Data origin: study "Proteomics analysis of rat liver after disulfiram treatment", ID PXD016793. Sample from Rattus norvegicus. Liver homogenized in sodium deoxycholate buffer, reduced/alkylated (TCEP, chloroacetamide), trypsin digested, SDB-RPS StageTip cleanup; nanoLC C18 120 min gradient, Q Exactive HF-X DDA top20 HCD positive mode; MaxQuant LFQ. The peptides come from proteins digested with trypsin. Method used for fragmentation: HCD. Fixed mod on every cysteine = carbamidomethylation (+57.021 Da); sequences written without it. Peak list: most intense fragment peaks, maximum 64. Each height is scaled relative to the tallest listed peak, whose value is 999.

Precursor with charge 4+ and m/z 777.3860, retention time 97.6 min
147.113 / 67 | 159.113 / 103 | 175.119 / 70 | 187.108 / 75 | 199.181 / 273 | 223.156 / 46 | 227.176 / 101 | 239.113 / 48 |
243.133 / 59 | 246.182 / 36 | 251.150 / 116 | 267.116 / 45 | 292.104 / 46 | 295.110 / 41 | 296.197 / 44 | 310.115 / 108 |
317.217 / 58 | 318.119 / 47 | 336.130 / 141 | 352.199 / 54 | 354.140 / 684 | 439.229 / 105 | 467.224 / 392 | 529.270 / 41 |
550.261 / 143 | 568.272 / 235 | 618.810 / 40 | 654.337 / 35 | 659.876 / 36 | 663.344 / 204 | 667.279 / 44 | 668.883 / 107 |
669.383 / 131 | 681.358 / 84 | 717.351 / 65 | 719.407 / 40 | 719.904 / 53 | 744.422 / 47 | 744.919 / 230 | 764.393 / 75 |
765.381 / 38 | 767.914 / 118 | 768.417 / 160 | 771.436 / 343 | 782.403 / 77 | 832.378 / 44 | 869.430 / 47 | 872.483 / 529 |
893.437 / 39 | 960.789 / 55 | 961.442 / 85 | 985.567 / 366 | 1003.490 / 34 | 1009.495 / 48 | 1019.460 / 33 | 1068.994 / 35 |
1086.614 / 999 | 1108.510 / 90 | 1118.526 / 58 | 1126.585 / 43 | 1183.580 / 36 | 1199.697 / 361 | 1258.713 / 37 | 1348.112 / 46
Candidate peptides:
  LISVETDIVVDHYKEEKFEDTSPAGER, 90%
Chemical formula: C136H212N34O49; Monoisotopic mass: 3105.5142 Da; Share of listed intensity explained: 10%; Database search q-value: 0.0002; Protein's organism: Rattus norvegicus; Order not shown by the fragments: S3-I8, D11-E19, T21-S22, P23-E26
Annotation: y1+ (175.119); a2+ (199.181); b2+ (227.176); b3-H2O+ (296.197); y5+ (529.270); y7+ (717.351); y8+ (832.378); y25+++ (960.789); y17++ (1019.460); y18++ (1068.994); y19++ (1118.526)